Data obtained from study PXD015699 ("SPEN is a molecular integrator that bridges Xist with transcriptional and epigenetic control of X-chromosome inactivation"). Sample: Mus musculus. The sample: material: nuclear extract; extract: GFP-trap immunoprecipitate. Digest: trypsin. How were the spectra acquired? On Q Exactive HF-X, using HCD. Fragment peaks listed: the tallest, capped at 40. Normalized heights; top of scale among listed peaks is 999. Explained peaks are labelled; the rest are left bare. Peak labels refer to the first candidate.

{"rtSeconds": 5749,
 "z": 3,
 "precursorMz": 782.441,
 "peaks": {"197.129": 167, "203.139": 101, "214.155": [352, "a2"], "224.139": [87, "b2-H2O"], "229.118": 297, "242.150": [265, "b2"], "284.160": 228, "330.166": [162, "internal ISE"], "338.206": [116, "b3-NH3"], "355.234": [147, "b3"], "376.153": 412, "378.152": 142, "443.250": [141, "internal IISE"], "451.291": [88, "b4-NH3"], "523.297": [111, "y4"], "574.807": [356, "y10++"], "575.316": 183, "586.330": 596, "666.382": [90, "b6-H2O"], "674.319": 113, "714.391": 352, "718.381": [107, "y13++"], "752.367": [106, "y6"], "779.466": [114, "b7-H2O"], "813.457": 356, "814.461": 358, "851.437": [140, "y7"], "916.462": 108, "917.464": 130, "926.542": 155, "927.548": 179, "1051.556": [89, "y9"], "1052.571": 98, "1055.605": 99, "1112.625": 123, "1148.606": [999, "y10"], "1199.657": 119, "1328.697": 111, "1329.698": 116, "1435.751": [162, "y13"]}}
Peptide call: QIIISEIISSLPSIVNDKYGR, 0.90
Modifications: none | Cleavages seen: 8 of 20 | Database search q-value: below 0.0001 | Precursor neutral mass: 2344.301 Da